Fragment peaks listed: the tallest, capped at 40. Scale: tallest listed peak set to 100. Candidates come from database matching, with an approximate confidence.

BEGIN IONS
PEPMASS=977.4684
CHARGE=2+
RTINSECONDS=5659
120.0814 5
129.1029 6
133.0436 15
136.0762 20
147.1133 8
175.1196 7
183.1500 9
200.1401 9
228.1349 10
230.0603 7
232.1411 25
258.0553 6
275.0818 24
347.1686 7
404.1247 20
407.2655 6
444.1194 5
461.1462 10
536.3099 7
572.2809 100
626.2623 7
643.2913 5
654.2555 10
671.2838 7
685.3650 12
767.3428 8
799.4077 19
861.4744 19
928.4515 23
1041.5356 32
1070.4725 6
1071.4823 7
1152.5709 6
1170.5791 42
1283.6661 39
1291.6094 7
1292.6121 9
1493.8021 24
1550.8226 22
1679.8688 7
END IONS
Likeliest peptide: C(+57.02)NEGPILELENLPQN(+0.98)GR
Estimated confidence: confident, 99%
Chemical formula: C81H132N24O30S
Monoisotopic mass: 1952.9262 Da
Precursor error: -2.0 ppm
Backbone bonds with an ion: 13 of 16
Ion assignments:
  133.0436 a1
  175.1196 y1
  200.1401 NL-CO internal
  228.1349 NL internal
  232.1411 y2
  258.0553 b2-NH3
  275.0818 b2
  347.1686 y3
  404.1247 b3
  444.1194 b4-NH3
  461.1462 b4
  572.2809 y5
  643.2913 a6
  654.2555 b6-NH3
  671.2838 b6
  685.3650 y6
  767.3428 b7-NH3
  799.4077 y7
  928.4515 y8
  1041.5356 y9
  1152.5709 y10-H2O
  1170.5791 y10
  1283.6661 y11
  1493.8021 y13
  1550.8226 y14
  1679.8688 y15

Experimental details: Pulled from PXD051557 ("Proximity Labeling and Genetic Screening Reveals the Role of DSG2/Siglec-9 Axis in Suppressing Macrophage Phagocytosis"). The sample analysed here came from Homo sapiens. Sample conditions: strain: A375 melanoma cell line; material: cells; extract: streptavidin enrichment of biotinylated proteins. The sample was digested using trypsin. For these measurements the instrument was Q Exactive and fragmentation was done by HCD.